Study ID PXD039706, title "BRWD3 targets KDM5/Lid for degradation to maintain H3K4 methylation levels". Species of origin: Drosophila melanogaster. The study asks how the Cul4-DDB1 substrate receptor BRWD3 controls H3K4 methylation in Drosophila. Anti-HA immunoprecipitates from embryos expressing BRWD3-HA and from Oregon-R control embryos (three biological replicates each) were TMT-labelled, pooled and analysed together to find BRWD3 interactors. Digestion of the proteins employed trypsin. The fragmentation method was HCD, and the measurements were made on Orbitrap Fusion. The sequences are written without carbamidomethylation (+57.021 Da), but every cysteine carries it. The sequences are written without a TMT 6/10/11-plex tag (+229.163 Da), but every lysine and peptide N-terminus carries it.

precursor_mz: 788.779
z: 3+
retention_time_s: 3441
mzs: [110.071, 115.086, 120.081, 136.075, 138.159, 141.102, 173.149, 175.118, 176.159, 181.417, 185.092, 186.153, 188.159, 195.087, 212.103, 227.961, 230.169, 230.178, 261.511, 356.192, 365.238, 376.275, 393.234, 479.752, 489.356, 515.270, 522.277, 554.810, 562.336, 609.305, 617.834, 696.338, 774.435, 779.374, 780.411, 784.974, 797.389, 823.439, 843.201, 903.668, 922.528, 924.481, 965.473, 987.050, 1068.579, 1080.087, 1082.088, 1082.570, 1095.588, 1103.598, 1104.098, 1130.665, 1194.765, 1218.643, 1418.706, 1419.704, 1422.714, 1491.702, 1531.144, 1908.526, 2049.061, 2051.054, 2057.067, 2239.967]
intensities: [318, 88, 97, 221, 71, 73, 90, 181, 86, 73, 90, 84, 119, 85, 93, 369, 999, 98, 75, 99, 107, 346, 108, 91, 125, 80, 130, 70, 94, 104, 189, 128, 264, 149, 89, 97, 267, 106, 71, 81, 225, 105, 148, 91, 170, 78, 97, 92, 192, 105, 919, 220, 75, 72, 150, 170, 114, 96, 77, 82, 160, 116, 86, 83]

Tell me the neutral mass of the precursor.
Applying (m/z − 1.00728) × 3 yields 2363.315 Da.

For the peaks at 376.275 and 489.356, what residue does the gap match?
The residue matching the gap of 113.081 is leucine or isoleucine (L/I), residue mass 113.084.

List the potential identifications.
YESSTPAIRPTVESQLK (prob. 0.99)

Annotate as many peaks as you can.
230.169 is tag ion, 376.275 is y1+, 797.389 is b5+, 136.075 is imm Y, 1130.665 is y8+, 617.834 is b9++, 779.374 is b5-H2O+, 965.473 is b7+, 522.277 is b2+, 696.338 is b4+, 489.356 is y2+, 393.234 is b1+, 365.238 is a1+, 609.305 is b3+

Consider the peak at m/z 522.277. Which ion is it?
The m/z 522.277 peak is b2+, meaning the first 2 residues (YE), charge 1+.

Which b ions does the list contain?
b1, b2, b3, b4, b5, b7 and b9.

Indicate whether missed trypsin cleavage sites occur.
No, none.